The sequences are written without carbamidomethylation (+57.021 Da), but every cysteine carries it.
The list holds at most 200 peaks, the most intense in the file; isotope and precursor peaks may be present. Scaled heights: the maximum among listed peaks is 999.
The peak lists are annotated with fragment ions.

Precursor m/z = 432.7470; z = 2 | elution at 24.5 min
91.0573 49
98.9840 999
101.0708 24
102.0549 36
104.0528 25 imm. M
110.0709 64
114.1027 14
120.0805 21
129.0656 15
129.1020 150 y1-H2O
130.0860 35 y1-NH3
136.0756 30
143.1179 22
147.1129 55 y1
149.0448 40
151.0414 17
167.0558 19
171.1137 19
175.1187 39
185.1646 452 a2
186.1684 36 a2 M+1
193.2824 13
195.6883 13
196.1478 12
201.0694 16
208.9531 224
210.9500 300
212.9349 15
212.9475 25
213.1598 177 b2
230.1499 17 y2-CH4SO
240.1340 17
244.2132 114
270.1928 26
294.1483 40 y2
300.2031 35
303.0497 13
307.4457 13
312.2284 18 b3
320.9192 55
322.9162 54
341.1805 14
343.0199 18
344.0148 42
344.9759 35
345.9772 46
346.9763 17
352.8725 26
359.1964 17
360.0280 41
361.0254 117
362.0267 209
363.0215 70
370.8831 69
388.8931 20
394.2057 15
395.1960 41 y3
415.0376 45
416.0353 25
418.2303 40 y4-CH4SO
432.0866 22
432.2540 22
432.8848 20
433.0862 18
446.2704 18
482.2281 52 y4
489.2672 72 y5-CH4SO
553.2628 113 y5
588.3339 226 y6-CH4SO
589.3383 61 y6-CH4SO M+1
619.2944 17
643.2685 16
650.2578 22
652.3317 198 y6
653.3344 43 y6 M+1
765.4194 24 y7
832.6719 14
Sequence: VIVASTM[Oxidation]K
Certainty: 0.99
Modifications: oxidation on M7 | Monoisotopic mass: 863.4786 Da | Matched intensity: 36% | Bonds covered: 7 of 7 | Protein match: C2 NT-type domain-containing protein (EHI_169670, C4M8U8) | Location: 670-677 | Taxon: Entamoeba histolytica | Residues whose order the peaks leave open: none

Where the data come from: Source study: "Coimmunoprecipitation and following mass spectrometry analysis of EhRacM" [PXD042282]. The sample was taken from Entamoeba histolytica HM-1:IMSS. Conditions of this sample: strain: HM-1:IMSS; material: trophozoites; genotype: HA-EhRacM overexpression; treatment: DSP crosslinking; medium: BIS medium; extract: anti-HA co-immunoprecipitation eluate. Peptides were produced with trypsin as the protease. The measurements were made on Orbitrap Fusion Lumos.